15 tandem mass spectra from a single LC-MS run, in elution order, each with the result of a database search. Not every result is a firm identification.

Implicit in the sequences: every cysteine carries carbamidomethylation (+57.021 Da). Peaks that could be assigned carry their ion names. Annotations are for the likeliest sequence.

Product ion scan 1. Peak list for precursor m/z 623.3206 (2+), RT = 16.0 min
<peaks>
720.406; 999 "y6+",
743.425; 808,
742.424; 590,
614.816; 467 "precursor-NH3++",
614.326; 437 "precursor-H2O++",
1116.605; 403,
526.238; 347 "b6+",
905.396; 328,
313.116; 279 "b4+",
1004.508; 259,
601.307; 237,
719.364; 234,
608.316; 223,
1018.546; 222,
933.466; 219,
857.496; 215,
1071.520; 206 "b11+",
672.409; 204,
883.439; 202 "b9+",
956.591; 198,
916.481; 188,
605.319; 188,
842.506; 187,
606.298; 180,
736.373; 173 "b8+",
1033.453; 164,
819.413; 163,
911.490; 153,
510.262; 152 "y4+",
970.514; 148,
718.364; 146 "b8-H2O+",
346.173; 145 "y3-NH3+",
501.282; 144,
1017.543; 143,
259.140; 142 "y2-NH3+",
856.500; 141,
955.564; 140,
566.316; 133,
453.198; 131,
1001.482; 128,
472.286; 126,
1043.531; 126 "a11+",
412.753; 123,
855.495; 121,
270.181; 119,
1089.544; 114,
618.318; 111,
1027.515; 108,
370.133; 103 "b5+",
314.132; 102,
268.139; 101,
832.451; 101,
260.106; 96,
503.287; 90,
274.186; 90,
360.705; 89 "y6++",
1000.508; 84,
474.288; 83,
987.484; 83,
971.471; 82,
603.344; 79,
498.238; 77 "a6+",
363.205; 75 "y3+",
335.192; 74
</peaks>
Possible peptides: {"SN(-nh3)GAGRPIFSTR": "unlikely, 30%"}

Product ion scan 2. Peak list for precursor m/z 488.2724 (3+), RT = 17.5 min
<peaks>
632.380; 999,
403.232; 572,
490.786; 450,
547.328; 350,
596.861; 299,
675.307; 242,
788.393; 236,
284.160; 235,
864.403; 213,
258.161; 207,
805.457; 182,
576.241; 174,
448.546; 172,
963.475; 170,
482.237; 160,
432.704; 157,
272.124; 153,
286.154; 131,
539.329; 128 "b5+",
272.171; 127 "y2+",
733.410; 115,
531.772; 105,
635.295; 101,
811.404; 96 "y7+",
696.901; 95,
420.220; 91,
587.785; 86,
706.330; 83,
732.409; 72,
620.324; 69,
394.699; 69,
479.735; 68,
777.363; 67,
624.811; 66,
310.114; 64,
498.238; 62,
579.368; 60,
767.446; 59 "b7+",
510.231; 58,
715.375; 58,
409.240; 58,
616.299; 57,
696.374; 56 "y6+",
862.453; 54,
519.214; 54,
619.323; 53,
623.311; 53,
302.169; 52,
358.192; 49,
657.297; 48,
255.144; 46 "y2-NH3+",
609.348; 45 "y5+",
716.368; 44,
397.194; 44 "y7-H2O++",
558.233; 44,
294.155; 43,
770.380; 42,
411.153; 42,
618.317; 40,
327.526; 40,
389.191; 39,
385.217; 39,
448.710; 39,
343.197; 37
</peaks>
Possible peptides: {"LRTPALDSSLHPR": "likely, 65%"}

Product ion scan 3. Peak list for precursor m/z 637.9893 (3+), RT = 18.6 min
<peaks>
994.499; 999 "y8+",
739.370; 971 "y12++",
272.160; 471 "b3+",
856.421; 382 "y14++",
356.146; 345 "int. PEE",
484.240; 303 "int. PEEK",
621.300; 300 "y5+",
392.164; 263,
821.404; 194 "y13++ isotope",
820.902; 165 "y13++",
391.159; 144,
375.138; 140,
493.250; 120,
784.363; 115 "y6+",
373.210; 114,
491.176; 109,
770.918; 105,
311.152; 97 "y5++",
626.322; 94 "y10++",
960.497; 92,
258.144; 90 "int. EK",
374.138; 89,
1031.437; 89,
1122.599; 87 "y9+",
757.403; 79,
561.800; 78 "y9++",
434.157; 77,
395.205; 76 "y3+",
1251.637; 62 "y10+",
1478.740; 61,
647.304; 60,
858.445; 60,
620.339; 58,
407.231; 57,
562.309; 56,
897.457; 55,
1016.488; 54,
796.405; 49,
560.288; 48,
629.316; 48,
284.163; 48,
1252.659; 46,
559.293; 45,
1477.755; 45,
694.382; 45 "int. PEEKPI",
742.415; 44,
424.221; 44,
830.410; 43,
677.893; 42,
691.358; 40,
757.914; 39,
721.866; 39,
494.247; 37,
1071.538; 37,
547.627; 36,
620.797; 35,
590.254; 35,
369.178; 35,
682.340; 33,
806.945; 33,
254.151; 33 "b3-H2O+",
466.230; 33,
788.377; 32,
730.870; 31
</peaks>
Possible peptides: {"TVAYPEEKPIYPEGYR": "confident, 99%"}

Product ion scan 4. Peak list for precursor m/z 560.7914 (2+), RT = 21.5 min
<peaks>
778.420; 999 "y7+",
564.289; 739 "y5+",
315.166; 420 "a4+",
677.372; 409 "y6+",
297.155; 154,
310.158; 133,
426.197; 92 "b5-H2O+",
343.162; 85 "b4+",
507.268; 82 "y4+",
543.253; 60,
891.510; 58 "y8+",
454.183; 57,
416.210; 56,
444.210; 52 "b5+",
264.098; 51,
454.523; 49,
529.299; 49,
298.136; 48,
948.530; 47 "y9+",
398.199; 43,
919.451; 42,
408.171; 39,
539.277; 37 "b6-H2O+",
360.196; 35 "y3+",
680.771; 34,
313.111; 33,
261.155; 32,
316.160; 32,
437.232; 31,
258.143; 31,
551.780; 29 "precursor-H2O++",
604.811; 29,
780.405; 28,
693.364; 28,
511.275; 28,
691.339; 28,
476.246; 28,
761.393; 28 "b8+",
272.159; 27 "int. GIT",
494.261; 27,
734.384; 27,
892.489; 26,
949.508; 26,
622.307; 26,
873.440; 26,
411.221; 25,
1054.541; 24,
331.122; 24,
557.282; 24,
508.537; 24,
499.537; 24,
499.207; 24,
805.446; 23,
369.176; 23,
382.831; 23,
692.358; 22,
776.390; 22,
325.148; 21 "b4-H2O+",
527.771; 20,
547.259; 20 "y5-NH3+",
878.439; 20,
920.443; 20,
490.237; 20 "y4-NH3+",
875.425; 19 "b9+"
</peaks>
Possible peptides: {"GN(deam)GITIGFNAR": "confident, 98%"}

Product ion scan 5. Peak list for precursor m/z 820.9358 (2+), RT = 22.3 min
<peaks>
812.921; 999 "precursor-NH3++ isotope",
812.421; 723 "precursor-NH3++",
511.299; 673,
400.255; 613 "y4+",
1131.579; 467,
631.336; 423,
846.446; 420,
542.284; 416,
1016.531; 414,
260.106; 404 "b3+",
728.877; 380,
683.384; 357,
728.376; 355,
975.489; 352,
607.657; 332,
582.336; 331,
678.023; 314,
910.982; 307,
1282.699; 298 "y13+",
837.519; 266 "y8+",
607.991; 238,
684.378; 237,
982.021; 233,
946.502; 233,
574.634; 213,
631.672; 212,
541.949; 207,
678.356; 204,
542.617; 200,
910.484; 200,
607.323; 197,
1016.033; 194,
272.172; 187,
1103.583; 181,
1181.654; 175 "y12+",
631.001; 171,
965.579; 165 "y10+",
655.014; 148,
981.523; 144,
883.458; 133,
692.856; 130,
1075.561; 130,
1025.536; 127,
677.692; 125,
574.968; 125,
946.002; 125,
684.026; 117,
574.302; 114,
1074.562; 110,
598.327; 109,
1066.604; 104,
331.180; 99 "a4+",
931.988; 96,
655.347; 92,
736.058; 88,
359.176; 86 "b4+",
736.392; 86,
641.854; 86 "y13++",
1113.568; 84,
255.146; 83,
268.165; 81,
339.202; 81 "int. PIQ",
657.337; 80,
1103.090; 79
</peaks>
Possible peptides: {"GMAVTN(deam)TGAPIQVPVGK": "likely, 70%"}

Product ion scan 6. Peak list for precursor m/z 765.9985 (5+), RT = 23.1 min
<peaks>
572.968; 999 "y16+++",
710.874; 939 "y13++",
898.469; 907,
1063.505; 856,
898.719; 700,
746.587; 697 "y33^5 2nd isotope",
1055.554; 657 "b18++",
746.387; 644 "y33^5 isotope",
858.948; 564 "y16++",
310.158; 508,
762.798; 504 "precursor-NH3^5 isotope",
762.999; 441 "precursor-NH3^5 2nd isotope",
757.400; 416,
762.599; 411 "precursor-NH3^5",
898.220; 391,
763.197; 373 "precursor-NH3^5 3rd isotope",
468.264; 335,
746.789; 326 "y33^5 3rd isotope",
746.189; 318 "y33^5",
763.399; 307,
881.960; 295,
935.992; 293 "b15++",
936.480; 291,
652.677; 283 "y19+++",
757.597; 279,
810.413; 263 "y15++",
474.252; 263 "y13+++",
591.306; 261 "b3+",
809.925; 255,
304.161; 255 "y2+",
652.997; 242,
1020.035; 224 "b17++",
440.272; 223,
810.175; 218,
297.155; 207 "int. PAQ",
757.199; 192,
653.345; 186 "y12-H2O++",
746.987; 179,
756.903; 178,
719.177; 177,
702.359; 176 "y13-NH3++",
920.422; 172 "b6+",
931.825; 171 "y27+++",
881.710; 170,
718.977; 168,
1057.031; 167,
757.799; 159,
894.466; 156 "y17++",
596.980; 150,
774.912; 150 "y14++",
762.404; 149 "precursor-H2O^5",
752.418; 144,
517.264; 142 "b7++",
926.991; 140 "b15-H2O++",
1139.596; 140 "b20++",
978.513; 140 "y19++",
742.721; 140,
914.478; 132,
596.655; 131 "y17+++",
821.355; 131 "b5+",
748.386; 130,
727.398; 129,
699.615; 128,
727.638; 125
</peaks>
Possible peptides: {"VHK(bio)DDVLGQLNRPATPAAPAQPAGPRPNAAREER": "unlikely, 35%"}

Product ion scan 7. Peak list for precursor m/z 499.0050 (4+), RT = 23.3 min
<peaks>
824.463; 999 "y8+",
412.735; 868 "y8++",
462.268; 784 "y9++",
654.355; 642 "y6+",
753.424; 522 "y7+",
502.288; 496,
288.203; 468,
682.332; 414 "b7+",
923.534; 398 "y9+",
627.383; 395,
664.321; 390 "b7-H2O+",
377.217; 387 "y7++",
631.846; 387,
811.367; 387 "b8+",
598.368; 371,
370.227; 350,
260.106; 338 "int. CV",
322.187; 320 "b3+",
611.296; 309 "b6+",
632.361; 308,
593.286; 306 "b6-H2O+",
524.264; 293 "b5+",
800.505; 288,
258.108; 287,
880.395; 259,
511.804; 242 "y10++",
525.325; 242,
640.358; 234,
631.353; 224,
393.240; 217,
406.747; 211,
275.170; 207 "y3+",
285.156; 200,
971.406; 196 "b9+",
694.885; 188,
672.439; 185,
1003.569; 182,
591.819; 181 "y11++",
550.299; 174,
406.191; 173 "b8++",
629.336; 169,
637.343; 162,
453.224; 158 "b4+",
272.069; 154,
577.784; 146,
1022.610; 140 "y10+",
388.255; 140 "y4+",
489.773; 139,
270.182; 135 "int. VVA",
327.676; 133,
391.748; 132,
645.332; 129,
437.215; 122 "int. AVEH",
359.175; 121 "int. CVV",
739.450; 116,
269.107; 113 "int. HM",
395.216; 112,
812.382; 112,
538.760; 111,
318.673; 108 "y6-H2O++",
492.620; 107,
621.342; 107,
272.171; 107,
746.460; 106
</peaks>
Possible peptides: {"LAHMASAECVVAVEHIAGK": "confident, 99%"}

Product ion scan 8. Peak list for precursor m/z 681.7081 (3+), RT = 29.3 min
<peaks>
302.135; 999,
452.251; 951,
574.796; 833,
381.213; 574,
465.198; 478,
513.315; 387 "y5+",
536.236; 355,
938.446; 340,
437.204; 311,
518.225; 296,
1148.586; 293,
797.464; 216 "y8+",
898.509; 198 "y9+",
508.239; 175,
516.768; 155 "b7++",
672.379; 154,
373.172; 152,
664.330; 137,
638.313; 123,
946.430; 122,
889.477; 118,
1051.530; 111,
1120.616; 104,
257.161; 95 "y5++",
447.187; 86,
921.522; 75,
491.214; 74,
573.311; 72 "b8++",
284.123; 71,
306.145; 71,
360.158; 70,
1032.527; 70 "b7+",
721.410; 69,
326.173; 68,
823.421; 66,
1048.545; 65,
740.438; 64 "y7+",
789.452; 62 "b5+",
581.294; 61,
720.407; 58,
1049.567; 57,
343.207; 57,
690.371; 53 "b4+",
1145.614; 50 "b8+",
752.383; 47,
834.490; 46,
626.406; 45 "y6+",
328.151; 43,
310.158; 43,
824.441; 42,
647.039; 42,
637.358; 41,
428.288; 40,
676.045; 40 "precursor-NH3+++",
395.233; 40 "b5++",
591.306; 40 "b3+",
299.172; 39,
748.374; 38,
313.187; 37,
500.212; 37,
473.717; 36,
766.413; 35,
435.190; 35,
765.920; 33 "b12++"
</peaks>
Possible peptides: {"VK(bio)HVVENLTGNLPALGR": "possible, 45%"}

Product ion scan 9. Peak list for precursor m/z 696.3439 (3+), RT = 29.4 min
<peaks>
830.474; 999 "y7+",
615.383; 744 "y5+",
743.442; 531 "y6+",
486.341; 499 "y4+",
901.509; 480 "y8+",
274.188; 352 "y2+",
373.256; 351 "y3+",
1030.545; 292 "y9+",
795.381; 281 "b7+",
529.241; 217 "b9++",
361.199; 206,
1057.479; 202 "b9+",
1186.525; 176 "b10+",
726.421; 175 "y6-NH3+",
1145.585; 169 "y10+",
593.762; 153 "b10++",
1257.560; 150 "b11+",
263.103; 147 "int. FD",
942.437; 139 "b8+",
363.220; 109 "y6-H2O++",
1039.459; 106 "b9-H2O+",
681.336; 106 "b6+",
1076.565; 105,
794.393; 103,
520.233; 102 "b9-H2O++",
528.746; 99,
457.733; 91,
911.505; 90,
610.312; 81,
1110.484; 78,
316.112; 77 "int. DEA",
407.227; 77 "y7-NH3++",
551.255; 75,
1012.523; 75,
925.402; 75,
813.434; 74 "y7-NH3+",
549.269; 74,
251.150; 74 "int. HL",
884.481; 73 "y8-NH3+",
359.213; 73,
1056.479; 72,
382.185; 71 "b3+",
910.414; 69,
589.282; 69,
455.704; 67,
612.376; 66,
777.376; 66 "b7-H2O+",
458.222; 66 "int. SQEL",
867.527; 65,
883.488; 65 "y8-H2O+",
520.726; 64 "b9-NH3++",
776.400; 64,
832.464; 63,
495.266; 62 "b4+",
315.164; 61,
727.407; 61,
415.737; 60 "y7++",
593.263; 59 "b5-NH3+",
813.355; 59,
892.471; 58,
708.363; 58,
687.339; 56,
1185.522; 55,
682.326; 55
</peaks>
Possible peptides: {"FPHLN(deam)ANFDEASQELVVR": "probable, 85%", "FPHLNAN(deam)FDEASQELVVR": "unlikely, 10%"}

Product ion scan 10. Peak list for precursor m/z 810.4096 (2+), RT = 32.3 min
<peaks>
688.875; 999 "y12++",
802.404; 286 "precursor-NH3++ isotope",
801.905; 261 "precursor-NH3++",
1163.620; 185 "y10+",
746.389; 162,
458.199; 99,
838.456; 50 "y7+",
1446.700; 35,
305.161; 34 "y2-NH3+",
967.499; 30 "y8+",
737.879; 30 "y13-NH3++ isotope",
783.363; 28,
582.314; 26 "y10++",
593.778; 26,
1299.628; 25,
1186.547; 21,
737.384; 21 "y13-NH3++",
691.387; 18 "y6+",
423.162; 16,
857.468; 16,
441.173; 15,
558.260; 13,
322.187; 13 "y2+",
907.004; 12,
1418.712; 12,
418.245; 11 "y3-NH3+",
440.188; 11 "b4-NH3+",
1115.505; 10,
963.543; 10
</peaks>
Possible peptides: {"ENGRPVEFGQALFR": "probable, 90%"}

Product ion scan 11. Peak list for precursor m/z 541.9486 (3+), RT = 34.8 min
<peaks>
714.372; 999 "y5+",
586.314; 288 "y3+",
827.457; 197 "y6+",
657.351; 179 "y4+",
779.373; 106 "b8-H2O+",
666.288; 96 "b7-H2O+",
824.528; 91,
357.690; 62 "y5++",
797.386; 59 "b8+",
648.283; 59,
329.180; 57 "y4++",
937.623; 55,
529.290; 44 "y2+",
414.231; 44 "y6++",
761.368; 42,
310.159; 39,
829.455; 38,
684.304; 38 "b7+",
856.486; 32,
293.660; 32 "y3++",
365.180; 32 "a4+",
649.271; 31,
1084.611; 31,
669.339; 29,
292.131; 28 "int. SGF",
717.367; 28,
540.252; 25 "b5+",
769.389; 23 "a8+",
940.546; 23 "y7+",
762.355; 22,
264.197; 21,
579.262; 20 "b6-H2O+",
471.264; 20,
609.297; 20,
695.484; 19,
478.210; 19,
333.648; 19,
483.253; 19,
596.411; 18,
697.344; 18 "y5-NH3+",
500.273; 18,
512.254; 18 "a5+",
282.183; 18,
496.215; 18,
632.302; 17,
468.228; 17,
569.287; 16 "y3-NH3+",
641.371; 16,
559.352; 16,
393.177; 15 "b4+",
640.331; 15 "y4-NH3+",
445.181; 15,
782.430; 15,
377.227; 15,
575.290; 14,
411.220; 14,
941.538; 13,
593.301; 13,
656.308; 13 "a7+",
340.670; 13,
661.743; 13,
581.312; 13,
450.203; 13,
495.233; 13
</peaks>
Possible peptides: {"TSGFFGSLLGAGK(bio)R": "probable, 90%"}

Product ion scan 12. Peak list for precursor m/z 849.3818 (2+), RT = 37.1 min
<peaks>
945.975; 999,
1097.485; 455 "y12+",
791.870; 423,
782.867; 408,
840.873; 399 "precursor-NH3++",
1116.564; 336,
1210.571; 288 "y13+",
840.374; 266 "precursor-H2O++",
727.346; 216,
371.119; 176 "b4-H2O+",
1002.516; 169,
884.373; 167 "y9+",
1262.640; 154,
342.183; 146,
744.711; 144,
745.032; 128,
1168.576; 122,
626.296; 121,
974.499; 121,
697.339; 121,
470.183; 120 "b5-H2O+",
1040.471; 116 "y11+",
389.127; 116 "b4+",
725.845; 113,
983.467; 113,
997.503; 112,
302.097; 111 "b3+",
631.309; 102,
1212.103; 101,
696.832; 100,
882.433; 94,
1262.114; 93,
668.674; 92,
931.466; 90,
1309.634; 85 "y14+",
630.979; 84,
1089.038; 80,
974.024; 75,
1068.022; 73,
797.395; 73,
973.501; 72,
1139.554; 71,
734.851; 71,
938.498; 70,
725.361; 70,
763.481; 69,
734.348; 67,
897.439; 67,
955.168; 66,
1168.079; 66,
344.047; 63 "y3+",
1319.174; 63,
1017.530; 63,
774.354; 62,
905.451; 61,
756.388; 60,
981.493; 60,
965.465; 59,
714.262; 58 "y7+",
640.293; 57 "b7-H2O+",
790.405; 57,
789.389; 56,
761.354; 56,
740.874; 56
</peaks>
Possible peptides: {"DEGSVLGGVGLGSLLGDD and a potassium ion in place of a proton (+37.956 Da), position not fixed by the fragments": "possible, 40%"}

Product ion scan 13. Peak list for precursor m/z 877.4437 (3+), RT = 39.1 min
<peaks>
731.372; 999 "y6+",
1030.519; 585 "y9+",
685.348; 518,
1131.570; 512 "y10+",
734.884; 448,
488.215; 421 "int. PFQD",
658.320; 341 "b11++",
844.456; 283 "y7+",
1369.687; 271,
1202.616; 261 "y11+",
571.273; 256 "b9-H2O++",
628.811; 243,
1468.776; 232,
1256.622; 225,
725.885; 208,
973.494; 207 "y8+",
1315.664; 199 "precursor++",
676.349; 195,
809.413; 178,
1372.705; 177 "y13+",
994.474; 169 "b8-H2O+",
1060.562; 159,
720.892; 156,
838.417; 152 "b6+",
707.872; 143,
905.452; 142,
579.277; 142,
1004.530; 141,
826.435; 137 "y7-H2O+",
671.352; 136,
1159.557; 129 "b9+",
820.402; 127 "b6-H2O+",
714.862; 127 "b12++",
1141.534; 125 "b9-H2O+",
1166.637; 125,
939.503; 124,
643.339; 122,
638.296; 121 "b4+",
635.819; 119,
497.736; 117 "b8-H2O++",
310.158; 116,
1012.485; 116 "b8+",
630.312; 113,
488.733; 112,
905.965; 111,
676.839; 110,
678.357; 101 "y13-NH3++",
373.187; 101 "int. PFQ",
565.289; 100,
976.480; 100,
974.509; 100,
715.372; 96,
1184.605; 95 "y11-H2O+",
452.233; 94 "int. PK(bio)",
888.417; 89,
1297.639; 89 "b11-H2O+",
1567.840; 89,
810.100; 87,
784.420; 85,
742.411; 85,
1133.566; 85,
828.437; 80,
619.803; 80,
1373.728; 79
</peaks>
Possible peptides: {"DAPK(bio)TVSSFVGLATGELPFQDPK": "probable, 85%"}

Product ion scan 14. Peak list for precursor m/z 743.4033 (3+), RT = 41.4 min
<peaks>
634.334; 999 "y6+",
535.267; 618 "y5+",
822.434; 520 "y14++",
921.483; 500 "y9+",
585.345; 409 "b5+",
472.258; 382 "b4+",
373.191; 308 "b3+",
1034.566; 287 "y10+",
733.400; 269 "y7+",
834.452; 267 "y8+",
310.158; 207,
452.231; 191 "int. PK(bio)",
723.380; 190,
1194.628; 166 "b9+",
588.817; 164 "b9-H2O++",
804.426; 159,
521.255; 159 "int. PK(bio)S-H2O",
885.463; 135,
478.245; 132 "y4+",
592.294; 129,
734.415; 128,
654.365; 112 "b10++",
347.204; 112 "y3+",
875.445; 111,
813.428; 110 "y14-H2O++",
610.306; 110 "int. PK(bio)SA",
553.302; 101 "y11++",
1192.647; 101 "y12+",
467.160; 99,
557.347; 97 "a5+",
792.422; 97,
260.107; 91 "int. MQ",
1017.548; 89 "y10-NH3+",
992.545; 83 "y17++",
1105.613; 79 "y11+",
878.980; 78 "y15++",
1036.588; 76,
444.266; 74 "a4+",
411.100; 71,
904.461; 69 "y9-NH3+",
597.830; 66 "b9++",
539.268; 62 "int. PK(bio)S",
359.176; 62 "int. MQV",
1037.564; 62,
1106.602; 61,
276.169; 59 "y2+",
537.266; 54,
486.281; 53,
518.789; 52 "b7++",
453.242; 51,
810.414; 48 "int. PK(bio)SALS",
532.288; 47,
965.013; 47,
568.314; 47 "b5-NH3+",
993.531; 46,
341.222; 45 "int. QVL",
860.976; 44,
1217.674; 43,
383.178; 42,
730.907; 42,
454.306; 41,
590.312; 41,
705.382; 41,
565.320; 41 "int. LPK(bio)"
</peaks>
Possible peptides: {"LMQVLPK(bio)SALSTVVGMATR": "probable, 90%"}

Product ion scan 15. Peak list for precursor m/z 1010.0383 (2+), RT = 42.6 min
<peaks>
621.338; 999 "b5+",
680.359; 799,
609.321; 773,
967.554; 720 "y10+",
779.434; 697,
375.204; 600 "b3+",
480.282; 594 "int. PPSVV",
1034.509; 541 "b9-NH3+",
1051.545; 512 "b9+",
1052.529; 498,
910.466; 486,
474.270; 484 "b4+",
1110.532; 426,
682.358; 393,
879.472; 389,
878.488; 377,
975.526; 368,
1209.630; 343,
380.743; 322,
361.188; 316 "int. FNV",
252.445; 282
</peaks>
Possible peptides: {"LFNVFPTTMPPSVVEAVVA as its M+1 isotope": "possible, 60%"}

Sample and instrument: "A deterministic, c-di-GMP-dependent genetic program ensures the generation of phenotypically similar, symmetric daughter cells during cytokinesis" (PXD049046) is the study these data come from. Source organism: Myxococcus xanthus. Recorded for this sample: material: cells; treatment: biotin 100 µM and cephalexin 35 µg/ml; time: 4 h; medium: 1% CTT liquid medium; extract: streptavidin enrichment of biotinylated proteins, on-bead tryptic digest. Enzyme used for proteolysis: trypsin. Fragmentation by HCD; spectra measured on Orbitrap Exploris 480.